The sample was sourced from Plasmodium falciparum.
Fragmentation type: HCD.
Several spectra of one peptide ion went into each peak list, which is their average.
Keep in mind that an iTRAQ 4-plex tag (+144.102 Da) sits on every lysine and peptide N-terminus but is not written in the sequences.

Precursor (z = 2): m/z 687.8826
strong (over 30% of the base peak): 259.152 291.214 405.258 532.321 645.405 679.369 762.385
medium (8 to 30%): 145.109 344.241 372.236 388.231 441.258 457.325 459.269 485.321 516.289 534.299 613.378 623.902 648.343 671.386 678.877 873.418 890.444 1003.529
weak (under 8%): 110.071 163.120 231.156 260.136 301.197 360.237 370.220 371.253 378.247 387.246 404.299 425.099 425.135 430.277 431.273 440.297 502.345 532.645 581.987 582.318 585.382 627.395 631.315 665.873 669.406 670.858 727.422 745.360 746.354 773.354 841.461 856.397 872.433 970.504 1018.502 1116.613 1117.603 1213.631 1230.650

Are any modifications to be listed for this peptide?
Modifications to report: none.

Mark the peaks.
y1 +K at 291.214 | y2 +N at 405.258 | y3 +E at 534.299 | y4 +N at 648.343 | y5 +N at 762.385 | y6 +Q at 890.444 | y7 +L at 1003.529 | y8 +I at 1116.613 | b1 +N at 259.152 | b2 +I at 372.236 | b3 +L at 485.321 | b4 +Q at 613.378 | b5 +N at 727.422 | b6 +N at 841.461 | b7 +E at 970.504 | y2-H2O at 387.246 | y2-NH3 at 388.231 | y3-H2O at 516.289 | y4-NH3 at 631.315 | y5-NH3 at 745.360 | y6-H2O at 872.433 | y6-NH3 at 873.418 | a1 at 231.156 | a2 at 344.241 | a3 at 457.325 | a4 at 585.382 | p-H2O++ at 678.877 | p-NH3++ at 679.369 | whole tag at 145.109 | y5-NH3 iso1 at 746.354 | y8 iso1 at 1117.603

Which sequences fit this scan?
NILQNNENK
Reliability: secure

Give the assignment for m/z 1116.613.
The peak at m/z 1116.613 belongs to y8, i.e. the last 8 residues (ILQNNENK), charge 1+.

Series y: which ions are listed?
y1, y2, y3, y4, y5, y6, y7 and y8.

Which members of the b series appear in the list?
b1, b2, b3, b4, b5, b6 and b7.